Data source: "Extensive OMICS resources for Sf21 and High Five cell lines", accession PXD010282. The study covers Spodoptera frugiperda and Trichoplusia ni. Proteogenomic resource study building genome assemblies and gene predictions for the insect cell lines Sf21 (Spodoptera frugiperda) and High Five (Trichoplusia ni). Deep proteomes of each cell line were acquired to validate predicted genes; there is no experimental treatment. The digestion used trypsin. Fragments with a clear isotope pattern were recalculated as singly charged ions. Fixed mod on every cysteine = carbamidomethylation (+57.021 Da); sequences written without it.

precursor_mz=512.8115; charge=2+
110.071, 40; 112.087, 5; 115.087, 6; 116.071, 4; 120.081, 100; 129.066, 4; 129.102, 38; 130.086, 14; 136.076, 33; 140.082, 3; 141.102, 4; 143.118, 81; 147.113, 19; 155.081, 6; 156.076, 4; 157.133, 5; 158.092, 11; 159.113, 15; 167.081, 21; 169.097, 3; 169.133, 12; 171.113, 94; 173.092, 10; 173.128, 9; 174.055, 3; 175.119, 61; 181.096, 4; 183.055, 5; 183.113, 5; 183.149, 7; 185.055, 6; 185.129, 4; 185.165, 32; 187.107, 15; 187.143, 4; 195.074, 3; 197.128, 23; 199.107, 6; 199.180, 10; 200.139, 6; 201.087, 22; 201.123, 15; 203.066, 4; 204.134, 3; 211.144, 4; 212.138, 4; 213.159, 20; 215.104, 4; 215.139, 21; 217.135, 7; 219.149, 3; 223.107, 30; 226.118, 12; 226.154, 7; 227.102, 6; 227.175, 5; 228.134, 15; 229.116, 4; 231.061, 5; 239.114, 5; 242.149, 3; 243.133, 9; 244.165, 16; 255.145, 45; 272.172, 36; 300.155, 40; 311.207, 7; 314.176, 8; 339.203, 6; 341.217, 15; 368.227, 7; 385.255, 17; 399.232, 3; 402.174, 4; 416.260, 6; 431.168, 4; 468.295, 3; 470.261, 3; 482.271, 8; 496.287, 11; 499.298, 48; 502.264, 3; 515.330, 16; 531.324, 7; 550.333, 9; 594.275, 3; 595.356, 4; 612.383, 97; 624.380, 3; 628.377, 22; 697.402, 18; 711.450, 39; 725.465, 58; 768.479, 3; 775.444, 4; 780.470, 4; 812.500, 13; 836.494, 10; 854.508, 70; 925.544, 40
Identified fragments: {"175.119": "y1", "272.172": "y2", "385.255": "y3", "499.298": "y4", "612.383": "y5", "725.465": "y6", "854.508": "y7", "925.544": "y8", "171.113": "b2", "300.155": "b3", "158.092": "y1-NH3", "255.145": "y2-NH3", "368.227": "y3-NH3", "482.271": "y4-NH3", "595.356": "y5-NH3", "836.494": "y7-H2O", "143.118": "a2", "173.092": "internal AE-CO", "183.149": "internal LP-CO", "199.180": "internal IL-CO", "200.139": "internal LN-CO", "201.087": "internal AE", "211.144": "internal LP", "215.139": "internal EI-CO", "227.175": "internal IL", "228.134": "internal LN", "243.133": "internal EI", "341.217": "internal ILN", "470.261": "internal EILN", "112.087": "immonium R-NH3"}
Match: VAEILNLPR, high
Chemical formula: C46H81N13O13
Monoisotopic mass: 1023.6077 Da
Error: +0.7 ppm
Explained intensity: 52%
Bond coverage: 8 of 8
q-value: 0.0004
Source protein: NADH dehydrogenase [ubiquinone] flavoprotein 2, mitochondrial (LOC118272875, A0A2H1VT59)
Location: 95-103
Species: Spodoptera frugiperda
Observed mass: 1023.608 Da